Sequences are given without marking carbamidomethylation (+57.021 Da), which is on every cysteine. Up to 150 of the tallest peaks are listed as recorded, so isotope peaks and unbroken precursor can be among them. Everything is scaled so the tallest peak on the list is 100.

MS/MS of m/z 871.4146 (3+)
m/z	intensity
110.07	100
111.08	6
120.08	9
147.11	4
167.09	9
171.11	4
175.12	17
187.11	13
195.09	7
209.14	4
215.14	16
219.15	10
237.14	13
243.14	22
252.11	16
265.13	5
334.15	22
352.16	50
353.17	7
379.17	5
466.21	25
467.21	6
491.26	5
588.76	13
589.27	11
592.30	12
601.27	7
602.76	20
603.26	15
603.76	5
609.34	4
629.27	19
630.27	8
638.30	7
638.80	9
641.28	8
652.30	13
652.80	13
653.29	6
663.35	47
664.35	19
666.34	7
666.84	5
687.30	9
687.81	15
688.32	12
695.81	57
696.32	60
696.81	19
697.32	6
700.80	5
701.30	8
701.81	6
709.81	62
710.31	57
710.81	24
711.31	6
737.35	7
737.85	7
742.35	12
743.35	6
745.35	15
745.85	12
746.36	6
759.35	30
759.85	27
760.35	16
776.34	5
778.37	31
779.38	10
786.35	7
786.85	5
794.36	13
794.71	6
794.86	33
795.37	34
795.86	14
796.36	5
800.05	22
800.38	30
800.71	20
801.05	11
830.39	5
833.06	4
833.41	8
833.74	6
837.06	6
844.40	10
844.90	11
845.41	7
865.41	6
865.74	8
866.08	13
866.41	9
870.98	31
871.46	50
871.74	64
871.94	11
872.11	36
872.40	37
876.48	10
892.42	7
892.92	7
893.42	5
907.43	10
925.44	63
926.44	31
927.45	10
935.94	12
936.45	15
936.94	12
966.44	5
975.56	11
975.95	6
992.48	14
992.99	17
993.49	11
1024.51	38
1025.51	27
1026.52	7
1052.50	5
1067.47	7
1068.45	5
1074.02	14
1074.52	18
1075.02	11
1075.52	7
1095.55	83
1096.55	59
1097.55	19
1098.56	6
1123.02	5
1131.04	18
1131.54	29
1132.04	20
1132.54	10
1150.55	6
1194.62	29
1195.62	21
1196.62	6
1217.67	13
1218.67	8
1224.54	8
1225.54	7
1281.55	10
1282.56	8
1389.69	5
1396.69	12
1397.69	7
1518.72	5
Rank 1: DVHNYLSHEEGHVAVFDATNTTR
Match confidence: 0.99
Molecular formula: C112H166N34O39 | Calculated mass: 2611.2051 Da | Error: +6.4 ppm | Share of listed intensity explained: 67%
Peak labels: [(175.12, "y1"), (491.26, "y4"), (592.30, "y5"), (663.35, "y6"), (778.37, "y7"), (925.44, "y8"), (1024.51, "y9"), (1095.55, "y10"), (1194.62, "y11"), (666.34, "y12²⁺"), (892.42, "y16²⁺"), (935.94, "y17²⁺"), (992.48, "y18²⁺"), (1074.02, "y19²⁺"), (1131.04, "y20²⁺"), (800.05, "y21³⁺"), (352.16, "b3"), (466.21, "b4"), (629.27, "b5"), (742.35, "b6"), (966.44, "b8"), (1224.54, "b10"), (1281.55, "b11"), (641.28, "b11²⁺"), (709.81, "b12²⁺"), (759.35, "b13²⁺"), (794.86, "b14²⁺"), (844.40, "b15²⁺"), (907.43, "y8-H2O"), (334.15, "b3-H2O"), (700.80, "b12-H2O²⁺"), (701.30, "b12-NH3²⁺"), (786.35, "b14-NH3²⁺"), (1052.50, "b19-H2O²⁺"), (187.11, "a2"), (601.27, "a5"), (865.41, "precursor-H2O³⁺"), (167.09, "int. GH-CO"), (171.11, "int. VA"), (195.09, "int. GH"), (209.14, "int. VH-CO"), (237.14, "int. VH"), (252.11, "int. HN"), (110.07, "Imm-H"), (120.08, "Imm-F"), (111.08, "Imm-H iso1"), (353.17, "b3 iso1"), (467.21, "b4 iso1"), (630.27, "b5 iso1"), (664.35, "y6 iso1"), (710.31, "b12²⁺ iso1"), (710.81, "b12²⁺ iso2"), (711.31, "b12²⁺ iso3"), (759.85, "b13²⁺ iso1"), (760.35, "b13²⁺ iso2"), (779.38, "y7 iso1"), (786.85, "b14-NH3²⁺ iso1"), (795.37, "b14²⁺ iso1"), (795.86, "b14²⁺ iso2"), (796.36, "b14²⁺ iso3"), (800.38, "y21³⁺ iso1"), (800.71, "y21³⁺ iso2"), (801.05, "y21³⁺ iso3"), (844.90, "b15²⁺ iso1"), (845.41, "b15²⁺ iso2"), (865.74, "precursor-H2O³⁺ iso1"), (866.08, "precursor-H2O³⁺ iso2"), (866.41, "precursor-H2O³⁺ iso3"), (892.92, "y16²⁺ iso1"), (893.42, "y16²⁺ iso2"), (926.44, "y8 iso1"), (927.45, "y8 iso2"), (936.45, "y17²⁺ iso1"), (936.94, "y17²⁺ iso2"), (992.99, "y18²⁺ iso1"), (993.49, "y18²⁺ iso2"), (1025.51, "y9 iso1"), (1026.52, "y9 iso2"), (1074.52, "y19²⁺ iso1"), (1075.02, "y19²⁺ iso2"), (1075.52, "y19²⁺ iso3"), (1096.55, "y10 iso1"), (1097.55, "y10 iso2"), (1098.56, "y10 iso3"), (1131.54, "y20²⁺ iso1"), (1132.04, "y20²⁺ iso2"), (1132.54, "y20²⁺ iso3"), (1195.62, "y11 iso1"), (1196.62, "y11 iso2"), (1225.54, "b10 iso1"), (1282.56, "b11 iso1")]

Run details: Material from Homo sapiens was analysed. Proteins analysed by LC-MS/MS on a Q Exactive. Sample details: method: Q Exactive, LC-MS/MS. Proteins were subjected to digestion with trypsin. Precursor fragmentation: HCD.